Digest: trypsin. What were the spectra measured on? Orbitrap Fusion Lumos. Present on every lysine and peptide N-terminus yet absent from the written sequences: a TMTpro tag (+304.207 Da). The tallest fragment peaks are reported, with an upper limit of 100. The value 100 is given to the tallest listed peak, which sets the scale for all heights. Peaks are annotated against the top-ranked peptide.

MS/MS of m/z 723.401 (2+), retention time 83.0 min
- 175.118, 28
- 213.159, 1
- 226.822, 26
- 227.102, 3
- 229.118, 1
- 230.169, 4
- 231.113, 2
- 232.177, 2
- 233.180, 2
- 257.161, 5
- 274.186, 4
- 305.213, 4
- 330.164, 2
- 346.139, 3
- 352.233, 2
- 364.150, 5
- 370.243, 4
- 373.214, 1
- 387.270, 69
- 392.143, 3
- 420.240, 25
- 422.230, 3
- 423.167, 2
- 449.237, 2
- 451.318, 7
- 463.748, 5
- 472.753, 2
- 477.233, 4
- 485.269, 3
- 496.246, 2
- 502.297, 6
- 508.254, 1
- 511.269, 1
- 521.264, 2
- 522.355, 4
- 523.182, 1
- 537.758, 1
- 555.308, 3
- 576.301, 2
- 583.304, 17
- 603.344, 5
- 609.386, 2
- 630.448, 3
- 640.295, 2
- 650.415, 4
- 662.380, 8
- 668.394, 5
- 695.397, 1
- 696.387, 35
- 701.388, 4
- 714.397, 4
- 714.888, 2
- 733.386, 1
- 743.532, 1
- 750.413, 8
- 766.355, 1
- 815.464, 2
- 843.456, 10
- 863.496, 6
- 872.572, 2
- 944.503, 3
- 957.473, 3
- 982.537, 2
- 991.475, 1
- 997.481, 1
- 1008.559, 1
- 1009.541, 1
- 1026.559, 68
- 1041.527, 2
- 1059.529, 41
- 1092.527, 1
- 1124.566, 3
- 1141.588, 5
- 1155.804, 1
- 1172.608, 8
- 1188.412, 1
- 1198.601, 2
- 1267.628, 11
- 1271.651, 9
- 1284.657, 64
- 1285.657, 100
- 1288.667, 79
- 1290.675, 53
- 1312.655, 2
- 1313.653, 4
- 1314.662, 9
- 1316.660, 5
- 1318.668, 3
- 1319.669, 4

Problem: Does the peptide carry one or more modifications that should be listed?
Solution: No.

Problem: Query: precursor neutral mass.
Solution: A neutral mass of 1444.787 Da follows from (m/z − 1.00728) × 2.

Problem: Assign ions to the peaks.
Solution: 175.118 (y1 +R); 274.186 (y2 +V); 387.270 (y3 +L); 502.297 (y4 +D); 603.344 (y5 +T); 750.413 (y6 +F); 863.496 (y7 +I); 1026.559 (y8 +Y); 420.240 (b1 +D); 583.304 (b2 +Y); 696.387 (b3 +I); 843.456 (b4 +F); 944.503 (b5 +T); 1059.529 (b6 +D); 1172.608 (b7 +L); 257.161 (y2-17); 370.243 (y3-17); 485.269 (y4-17); 733.386 (y6-17); 1009.541 (y8-17); 1041.527 (b6-18); 555.308 (a2); 668.394 (a3); 815.464 (a4); 714.397 (parent-18^2); 714.888 (parent-17^2); 213.159 (LV internal); 229.118 (DL internal); 330.164 (TDL internal); 346.139 (FTD-18 internal); 364.150 (FTD internal); 477.233 (IFTD internal); 305.213 (cleaved tag)

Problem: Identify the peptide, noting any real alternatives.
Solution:
#1 DYIFTDLVR [0.99]

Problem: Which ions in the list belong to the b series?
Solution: b1, b2, b3, b4, b5, b6 and b7.

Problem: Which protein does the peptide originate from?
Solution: Glutamate--tRNA ligase (gltX, Q6MKR6), residues 171 to 179.

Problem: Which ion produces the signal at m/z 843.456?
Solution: m/z 843.456: b4, the first 4 residues (DYIF), charge 1+.

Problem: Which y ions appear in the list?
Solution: y1, y2, y3, y4, y5, y6, y7 and y8.